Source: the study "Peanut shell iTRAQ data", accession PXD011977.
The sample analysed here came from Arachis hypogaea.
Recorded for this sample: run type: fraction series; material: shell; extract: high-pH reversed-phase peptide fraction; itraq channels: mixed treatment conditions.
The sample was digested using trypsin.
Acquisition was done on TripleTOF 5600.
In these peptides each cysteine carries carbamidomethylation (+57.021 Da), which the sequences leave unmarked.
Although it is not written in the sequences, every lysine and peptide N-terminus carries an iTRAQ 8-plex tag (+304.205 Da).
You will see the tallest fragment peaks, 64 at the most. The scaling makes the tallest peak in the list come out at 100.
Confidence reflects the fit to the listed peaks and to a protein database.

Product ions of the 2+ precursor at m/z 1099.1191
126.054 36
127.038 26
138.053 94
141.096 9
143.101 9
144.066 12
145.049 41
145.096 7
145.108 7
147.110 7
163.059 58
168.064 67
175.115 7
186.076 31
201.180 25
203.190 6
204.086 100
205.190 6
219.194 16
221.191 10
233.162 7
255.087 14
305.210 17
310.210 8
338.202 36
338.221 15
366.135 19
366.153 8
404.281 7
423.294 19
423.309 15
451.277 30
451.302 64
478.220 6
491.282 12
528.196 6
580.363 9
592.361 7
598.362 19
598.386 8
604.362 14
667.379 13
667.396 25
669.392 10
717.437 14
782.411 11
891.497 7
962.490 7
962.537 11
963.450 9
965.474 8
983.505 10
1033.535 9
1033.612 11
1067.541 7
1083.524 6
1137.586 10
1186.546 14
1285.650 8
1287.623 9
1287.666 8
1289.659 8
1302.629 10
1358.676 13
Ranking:
  GELIGGSDIVLEMQK | 0.90
Molecular formula: C82[13C]14H165N23[15N]2O30S
Precursor error: -2.2 ppm
Share of listed intensity explained: 7%
Backbone bonds with an ion: 4 of 14
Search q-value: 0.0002
Identified fragments:
| m/z | ion |
|---|---|
| 305.210 | cleaved tag |
| 717.437 | b4 |
| 604.362 | b3 |
| 491.282 | b2 |
| 1033.612 | y6-H2O |
| 1033.535 | b8 |